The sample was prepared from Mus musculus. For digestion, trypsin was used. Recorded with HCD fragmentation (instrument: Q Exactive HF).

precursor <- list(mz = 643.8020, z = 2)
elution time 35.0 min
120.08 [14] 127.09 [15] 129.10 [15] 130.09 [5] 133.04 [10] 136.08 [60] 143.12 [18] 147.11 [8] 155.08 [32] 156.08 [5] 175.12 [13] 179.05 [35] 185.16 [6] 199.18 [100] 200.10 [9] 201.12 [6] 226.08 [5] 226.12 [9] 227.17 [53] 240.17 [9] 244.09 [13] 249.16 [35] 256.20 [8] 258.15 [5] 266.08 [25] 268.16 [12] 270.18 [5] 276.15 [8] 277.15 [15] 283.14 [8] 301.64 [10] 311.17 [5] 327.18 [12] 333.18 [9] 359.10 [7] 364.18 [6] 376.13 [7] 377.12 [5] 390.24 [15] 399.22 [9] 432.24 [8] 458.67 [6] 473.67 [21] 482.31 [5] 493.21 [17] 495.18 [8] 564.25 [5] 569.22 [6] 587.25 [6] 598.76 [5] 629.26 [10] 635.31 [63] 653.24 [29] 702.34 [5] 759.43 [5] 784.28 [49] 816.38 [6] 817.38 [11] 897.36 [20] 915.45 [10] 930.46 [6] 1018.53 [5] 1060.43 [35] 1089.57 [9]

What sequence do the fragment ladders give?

From precursor m/z 643.8020 and charge 2+, the neutral mass comes to 1285.589 Da.

y series (read from the C-terminus; start 19.018, water plus a proton):
y1 147.11: +128.09 = K
y2 333.18: +186.07 = E(+57.02)
y3 493.21: +160.03 = C(+57.02)
y4 653.24: +160.03 = C(+57.02)
y5 784.28: +131.04 = M
y6 897.36: +113.08 = L/I
y7 1060.43: +163.07 = Y
From the last y ion to the intact peptide (MH+): 226.17 = a gap consistent with L/I + L/I

The b ions, taken from the N-terminus, build up from a proton (1.007):
b2 227.17: +226.16 = a gap consistent with L/I + L/I
b3 390.24: +163.07 = Y

So far the sequence reads [226.16 Da]YLMC(cam)C(cam)E(cam)K, with masses in place of the unread parts. L is written for L/I.

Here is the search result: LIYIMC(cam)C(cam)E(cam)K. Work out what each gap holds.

- LI: calculated 226.168, observed 226.16
Calculated mass 1285.587 Da; observed 1285.589 Da.

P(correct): 90%
Identified fragments:
129.10,y1-H2O
130.09,y1-NH3
133.04,imm(C(cam))
136.08,imm(Y)
147.11,y1
199.18,a2
227.17,b2
249.16,internal-IY-CO
277.15,internal-IY
333.18,y2
390.24,b3
493.21,y3
587.25,y8^2
653.24,y4
784.28,y5
897.36,y6
1060.43,y7